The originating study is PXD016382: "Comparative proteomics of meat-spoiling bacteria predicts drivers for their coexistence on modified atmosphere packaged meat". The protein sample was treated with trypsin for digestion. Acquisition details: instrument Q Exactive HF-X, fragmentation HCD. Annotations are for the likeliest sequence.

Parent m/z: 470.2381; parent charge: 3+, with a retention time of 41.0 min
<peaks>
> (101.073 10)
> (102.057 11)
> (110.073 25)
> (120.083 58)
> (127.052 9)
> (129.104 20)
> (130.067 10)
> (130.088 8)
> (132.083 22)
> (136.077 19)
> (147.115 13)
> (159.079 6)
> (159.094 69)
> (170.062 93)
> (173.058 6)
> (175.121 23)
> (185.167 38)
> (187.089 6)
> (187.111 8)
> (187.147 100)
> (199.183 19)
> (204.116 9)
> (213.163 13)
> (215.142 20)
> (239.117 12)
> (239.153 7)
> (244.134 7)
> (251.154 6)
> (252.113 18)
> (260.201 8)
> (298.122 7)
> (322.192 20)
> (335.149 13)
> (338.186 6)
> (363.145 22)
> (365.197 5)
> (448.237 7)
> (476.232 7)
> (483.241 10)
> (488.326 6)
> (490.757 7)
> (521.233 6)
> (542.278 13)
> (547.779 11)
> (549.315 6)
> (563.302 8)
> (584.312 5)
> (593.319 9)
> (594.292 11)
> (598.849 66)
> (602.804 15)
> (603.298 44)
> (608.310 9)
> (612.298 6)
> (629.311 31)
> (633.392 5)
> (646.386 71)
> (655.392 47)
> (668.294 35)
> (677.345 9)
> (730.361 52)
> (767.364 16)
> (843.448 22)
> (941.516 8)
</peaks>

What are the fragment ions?
ion	m/z
y1 +R	175.121
y2 +Y	338.186
y4 +GF	542.278
y5 +S	629.311
y6 +T	730.361
y7 +L	843.448
y8^2 +H	490.757
y10^2 +GG	547.779
y11-H2O^2	602.804
y11-NH3^2	603.298
b2-NH3	298.122
internal GGH	252.113
internal GGHL	365.197
immonium Q	101.073
immonium H	110.073
immonium F	120.083
immonium Y	136.077
immonium W	159.094

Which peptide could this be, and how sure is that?
WQGGHLTSGFYR
Posterior probability: 0.99
Alternative assignments: none in contention

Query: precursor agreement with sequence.
The calculated m/z equals 470.2301; accordingly, the error equals +17.1 ppm.